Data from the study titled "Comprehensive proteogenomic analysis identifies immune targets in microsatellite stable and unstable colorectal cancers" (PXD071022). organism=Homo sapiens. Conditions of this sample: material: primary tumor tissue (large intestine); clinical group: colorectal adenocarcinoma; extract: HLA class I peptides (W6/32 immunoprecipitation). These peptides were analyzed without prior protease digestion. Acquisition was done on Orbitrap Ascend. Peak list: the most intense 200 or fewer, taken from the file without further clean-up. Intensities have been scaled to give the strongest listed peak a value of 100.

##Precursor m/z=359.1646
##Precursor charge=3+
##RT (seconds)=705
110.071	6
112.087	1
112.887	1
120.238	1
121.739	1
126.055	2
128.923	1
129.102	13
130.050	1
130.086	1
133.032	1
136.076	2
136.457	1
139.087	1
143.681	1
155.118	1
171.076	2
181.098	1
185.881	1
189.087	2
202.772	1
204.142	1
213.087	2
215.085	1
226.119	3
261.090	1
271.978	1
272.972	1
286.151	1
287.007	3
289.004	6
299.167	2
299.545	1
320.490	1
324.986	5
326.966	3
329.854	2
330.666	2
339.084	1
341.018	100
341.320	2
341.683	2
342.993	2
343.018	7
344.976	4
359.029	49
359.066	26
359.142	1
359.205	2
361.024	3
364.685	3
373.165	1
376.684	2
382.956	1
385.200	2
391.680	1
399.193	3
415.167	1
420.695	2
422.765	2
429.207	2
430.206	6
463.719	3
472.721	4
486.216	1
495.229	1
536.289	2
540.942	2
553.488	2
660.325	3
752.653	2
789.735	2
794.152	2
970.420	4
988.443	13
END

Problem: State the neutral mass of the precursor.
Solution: By the relation M = (m/z − 1.00728) × 3, M is 1074.472 Da.

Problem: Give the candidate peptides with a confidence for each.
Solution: SEMRRHEM, probability 99%

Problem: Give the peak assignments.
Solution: immonium H at 110.071, immonium R-NH3 at 112.087, a2 at 189.087, y2-H2O at 261.090, b5++ at 330.666, y5++ at 364.685, b6++ at 399.193, y6++ at 430.206, b7++ at 463.719, b4-H2O at 486.216, b5 at 660.325, y7 at 988.443

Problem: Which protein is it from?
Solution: Pericentriolar material 1 protein (PCM1, Q15154), residues 824 to 831.

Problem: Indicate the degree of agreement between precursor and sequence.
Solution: We calculate m/z 359.1639, so the error is +1.9 ppm.

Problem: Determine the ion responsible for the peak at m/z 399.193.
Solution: The peak at m/z 399.193 is b6++: the first 6 residues (SEMRRH), charge 2+.